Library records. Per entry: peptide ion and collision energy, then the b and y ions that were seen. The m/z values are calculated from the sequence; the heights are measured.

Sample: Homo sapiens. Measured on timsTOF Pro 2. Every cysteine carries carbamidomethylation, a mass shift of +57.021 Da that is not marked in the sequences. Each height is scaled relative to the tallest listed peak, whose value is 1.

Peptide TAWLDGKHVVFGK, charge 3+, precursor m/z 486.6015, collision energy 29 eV
343.7029 <0.33> [y6^2]
351.2027 <0.78> [y3]
359.1714 <0.19> [b3]
436.2611 <0.34> [y8^2]
450.2711 <0.78> [y4]
472.2554 <0.07> [b4]
493.7745 <0.76> [y9^2]
549.3395 <0.26> [y5]
550.3166 <1.00> [y10^2]
627.8351 <0.30> [b11^2]
643.3562 <0.44> [y11^2]
678.8748 <0.27> [y12^2]
686.3984 <0.66> [y6]
772.3988 <0.19> [b7]
814.4934 <0.20> [y7]
871.5148 <0.21> [y8]
986.5418 <0.24> [y9]
1099.6259 <0.16> [y10]

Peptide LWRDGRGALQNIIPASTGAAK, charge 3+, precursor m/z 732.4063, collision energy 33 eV
218.1499 <0.23> [y2]
289.1870 <0.26> [y3]
346.2085 <0.15> [y4]
351.6927 <0.29> [y8^2]
392.7143 <0.19> [b6^2]
421.2250 <0.10> [b7^2]
447.2562 <0.23> [y5]
456.2718 <0.18> [b3]
456.7436 <0.24> [b8^2]
513.2856 <0.16> [b9^2]
534.2882 <0.24> [y6]
571.2987 <0.50> [b4]
577.3149 <0.24> [b10^2]
605.3253 <0.23> [y7]
628.3202 <0.28> [b5]
634.3364 <0.26> [b11^2]
677.8881 <0.13> [y14^2]
690.8784 <0.53> [b12^2]
702.3781 <0.31> [y8]
747.4204 <0.60> [b13^2]
784.4494 <0.23> [y16^2]
795.9468 <0.09> [b14^2]
812.9601 <0.47> [y17^2]
815.4622 <0.24> [y9]
831.4653 <0.22> [b15^2]
870.4736 <0.52> [y18^2]
874.9814 <0.33> [b16^2]
912.4799 <0.13> [b8]
925.5052 <0.47> [b17^2]
928.5462 <0.20> [y10]
948.5241 <0.17> [y19^2]
954.0159 <0.24> [b18^2]
989.5345 <0.46> [b19^2]
1025.0531 <1.00> [b20^2]
1025.5640 <0.68> [b9]
1042.5891 <0.09> [y11]
1153.6226 <0.06> [b10]
1170.6477 <0.07> [y12]
1354.7689 <0.05> [y14]
1411.7904 <0.11> [y15]
1493.8336 <0.09> [b13]

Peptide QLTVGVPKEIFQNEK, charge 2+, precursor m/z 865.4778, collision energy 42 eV
343.1976 <0.66> [b3]
442.2660 <0.78> [b4]
499.2875 <0.48> [b5]
518.2569 <0.63> [y4]
598.3559 <0.47> [b6]
665.3253 <0.51> [y5]
778.4094 <0.53> [y6]
1035.5470 <0.42> [y8]
1065.6302 <0.59> [b10]
1132.5997 <1.00> [y9]
1212.6987 <0.57> [b11]
1288.6896 <0.83> [y11]
1387.7579 <0.59> [y12]